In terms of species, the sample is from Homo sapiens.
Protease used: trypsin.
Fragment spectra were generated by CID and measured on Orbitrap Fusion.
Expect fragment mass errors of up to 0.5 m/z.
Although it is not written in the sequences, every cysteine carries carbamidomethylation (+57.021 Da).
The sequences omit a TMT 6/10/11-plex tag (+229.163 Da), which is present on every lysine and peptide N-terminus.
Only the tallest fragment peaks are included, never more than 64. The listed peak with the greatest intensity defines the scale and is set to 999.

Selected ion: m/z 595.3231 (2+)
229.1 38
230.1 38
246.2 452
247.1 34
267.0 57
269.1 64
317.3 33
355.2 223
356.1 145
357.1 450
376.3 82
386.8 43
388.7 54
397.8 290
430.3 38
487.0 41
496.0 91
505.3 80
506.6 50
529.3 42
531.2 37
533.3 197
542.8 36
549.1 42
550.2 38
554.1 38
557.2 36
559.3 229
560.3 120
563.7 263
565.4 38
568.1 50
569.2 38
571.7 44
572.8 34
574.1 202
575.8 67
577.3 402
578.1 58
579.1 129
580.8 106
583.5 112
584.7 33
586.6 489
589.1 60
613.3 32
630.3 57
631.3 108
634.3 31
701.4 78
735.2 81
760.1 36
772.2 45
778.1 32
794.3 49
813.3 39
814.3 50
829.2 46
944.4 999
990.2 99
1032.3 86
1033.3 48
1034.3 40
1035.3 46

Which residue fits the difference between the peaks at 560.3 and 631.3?
Gap 71.0: alanine (A), residue mass 71.0.

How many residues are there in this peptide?
The peptide is 9 residues long.

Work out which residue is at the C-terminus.
Arginine, i.e. R.

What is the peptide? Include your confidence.
SLEAAQDAR (very high, 99%)

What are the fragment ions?
246.2 → y2
560.3 → y5
631.3 → y6
317.3 → b1
430.3 → b2
559.3 → b3
701.4 → b5
944.4 → b7
229.1 → y2-NH3
586.6 → precursor-H2O^2

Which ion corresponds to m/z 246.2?
m/z 246.2 is y2: the last 2 residues (AR), charge 1+.

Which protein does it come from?
Dedicator of cytokinesis protein 6 (DOCK6, Q96HP0), residues 818 to 826.